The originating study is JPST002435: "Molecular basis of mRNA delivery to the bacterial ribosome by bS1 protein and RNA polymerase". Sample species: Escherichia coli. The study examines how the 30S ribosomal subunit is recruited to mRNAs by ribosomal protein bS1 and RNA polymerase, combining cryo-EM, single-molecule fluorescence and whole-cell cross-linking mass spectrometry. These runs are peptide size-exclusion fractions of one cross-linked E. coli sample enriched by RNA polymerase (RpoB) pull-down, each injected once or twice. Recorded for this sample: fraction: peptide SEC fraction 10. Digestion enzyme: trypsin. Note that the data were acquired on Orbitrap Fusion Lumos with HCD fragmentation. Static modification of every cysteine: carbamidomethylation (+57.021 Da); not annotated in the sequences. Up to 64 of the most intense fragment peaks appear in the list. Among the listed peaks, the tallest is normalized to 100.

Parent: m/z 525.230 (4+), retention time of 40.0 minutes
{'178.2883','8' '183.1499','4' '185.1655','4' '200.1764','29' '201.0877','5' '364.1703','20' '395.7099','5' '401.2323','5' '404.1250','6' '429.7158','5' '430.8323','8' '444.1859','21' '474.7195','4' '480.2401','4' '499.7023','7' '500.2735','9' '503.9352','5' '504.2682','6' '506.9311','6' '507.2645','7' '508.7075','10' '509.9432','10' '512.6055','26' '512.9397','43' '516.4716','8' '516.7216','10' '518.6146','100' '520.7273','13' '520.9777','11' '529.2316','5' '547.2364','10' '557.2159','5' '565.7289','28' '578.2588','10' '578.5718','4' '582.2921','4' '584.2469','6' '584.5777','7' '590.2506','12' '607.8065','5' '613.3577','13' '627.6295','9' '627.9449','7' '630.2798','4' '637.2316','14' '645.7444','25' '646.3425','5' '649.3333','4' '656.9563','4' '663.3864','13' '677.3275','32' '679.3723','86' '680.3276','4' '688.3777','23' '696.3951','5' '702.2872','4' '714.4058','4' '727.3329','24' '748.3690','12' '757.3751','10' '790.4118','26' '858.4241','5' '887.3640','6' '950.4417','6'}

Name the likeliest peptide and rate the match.
ESIEHVLCNECPTCHGR [99%]

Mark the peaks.
364.1703 (y6++) | 395.7099 (b7-H2O++) | 404.1250 (int. CNE) | 430.8323 (y10+++) | 444.1859 (y7++) | 499.7023 (y8-H2O++) | 508.7075 (y8++) | 520.7273 (precursor-H2O++++) | 520.9777 (precursor-NH3++++) | 529.2316 (y4) | 547.2364 (y13+++) | 557.2159 (y9-NH3++) | 565.7289 (y9++) | 578.2588 (b5-H2O) | 590.2506 (y14+++) | 627.9449 (y15+++) | 630.2798 (y5) | 637.2316 (y10-NH3++) | 645.7444 (y10++) | 656.9563 (y16+++) | 677.3275 (b6-H2O) | 702.2872 (y11++) | 727.3329 (y6) | 790.4118 (b7-H2O) | 887.3640 (y7) | 950.4417 (b8-H2O)

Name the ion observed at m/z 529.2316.
The identity of the m/z 529.2316 peak is y4: the last 4 residues (CHGR), charge 1+.

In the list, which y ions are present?
y4, y5, y6, y7, y8, y9, y10, y11, y13, y14, y15 and y16.